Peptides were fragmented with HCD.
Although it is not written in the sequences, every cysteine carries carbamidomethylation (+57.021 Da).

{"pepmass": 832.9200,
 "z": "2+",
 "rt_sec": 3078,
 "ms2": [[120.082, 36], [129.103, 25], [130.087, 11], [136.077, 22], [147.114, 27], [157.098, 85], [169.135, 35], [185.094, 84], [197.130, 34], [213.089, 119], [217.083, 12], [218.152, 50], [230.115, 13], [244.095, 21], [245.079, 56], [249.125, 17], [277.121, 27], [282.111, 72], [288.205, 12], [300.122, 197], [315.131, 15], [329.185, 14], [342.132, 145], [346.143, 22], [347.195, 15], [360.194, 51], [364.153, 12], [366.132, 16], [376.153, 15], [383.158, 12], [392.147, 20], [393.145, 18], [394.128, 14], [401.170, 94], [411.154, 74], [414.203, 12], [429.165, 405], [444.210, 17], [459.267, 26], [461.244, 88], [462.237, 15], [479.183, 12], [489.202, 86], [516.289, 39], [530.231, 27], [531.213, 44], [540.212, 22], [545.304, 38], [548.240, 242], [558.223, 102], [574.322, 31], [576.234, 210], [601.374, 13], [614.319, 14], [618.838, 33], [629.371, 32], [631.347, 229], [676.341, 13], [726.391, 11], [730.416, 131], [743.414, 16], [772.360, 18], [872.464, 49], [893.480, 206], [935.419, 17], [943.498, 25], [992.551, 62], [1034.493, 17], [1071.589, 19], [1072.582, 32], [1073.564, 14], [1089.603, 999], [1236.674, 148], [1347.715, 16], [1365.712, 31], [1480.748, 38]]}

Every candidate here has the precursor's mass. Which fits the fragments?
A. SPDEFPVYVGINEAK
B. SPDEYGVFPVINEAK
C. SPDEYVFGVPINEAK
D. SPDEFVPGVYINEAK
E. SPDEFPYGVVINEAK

Choose A, SPDEFPVYVGINEAK.

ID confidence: near certain, 99%
Assigned peaks:
* 120.082 = imm F
* 129.103 = y1-H2O
* 130.087 = y1-NH3
* 136.077 = imm Y
* 147.114 = y1
* 157.098 = a2
* 169.135 = internal PV-CO
* 185.094 = b2
* 197.130 = internal PV
* 213.089 = internal PD
* 217.083 = internal DE-CO
* 218.152 = y2
* 244.095 = internal NE
* 245.079 = internal DE
* 249.125 = internal EF-CO
* 277.121 = internal EF
* 282.111 = b3-H2O
* 300.122 = b3
* 315.131 = internal NEA
* 329.185 = y3-H2O
* 342.132 = internal PDE
* 347.195 = y3
* 360.194 = internal PVY
* 392.147 = internal DEF
* 401.170 = a4
* 411.154 = b4-H2O
* 414.203 = internal GINE
* 429.165 = b4
* 444.210 = y4-NH3
* 459.267 = internal PVYV
* 461.244 = y4
* 489.202 = internal PDEF
* 516.289 = internal PVYVG
* 545.304 = y10++
* 548.240 = a5
* 558.223 = b5-H2O
* 574.322 = y5
* 576.234 = b5
* 614.319 = y6-NH3
* 618.838 = y11++
* 629.371 = internal PVYVGI
* 631.347 = y6
* 730.416 = y7
* 772.360 = b7
* 893.480 = y8
* 935.419 = b8
* 992.551 = y9
* 1034.493 = b9
* 1071.589 = y10-H2O
* 1072.582 = y10-NH3
* 1089.603 = y10
* 1236.674 = y11
* 1347.715 = y12-H2O
* 1365.712 = y12
* 1480.748 = y13